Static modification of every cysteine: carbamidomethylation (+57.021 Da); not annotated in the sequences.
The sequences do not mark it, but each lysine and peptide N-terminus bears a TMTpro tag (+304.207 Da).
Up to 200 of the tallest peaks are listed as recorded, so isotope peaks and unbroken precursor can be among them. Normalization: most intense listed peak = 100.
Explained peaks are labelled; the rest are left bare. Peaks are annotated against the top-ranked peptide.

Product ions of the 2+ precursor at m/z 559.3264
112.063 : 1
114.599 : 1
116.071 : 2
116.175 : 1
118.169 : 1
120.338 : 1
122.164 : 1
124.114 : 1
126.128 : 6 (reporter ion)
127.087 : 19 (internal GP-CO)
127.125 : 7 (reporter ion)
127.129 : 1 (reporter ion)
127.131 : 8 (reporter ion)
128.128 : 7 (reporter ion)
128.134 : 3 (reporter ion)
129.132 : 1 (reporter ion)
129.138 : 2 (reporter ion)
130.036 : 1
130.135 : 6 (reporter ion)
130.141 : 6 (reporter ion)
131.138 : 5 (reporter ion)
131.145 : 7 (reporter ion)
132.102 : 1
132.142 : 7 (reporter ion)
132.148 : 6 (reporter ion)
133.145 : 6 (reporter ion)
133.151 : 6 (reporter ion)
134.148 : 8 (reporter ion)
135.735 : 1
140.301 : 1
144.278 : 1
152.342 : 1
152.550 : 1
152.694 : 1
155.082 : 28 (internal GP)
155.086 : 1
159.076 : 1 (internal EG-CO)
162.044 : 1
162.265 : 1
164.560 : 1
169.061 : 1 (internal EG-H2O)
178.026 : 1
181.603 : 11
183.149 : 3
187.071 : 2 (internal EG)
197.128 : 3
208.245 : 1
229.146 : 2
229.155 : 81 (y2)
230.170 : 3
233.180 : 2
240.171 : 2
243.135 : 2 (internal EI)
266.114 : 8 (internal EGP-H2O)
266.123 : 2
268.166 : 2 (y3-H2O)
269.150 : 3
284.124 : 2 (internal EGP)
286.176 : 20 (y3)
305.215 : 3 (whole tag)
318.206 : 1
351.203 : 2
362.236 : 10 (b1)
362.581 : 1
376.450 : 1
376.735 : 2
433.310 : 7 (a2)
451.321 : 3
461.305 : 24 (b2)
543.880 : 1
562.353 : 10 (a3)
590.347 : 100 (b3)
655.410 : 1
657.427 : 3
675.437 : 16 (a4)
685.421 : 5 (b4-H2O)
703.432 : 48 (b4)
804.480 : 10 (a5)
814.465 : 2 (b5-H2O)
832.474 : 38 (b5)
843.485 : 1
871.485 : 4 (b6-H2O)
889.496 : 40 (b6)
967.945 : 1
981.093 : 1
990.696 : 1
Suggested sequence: GVEIEGPL (very strong)
Modified residues: only the fixed ones
Elemental formula: C44[13C]7H85N9[15N]2O16
Intensity explained: 89%
Bonds covered: 6 of 7
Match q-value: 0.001
From protein: Proteasome subunit beta type-4 (Psmb4, P99026)
Protein positions: 241-248
Taxon: Mus musculus
Measured neutral mass: 1116.638 Da
Termini: one end was not made by the enzyme
Residues whose order the peaks leave open: P7-L8

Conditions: Organism of origin: Mus musculus. Conditions of this sample: multiplex: pooled TMTpro-16plex channels of mixed experimental conditions. Protein cleavage by trypsin. Spectra from Orbitrap Eclipse, fragmentation method HCD.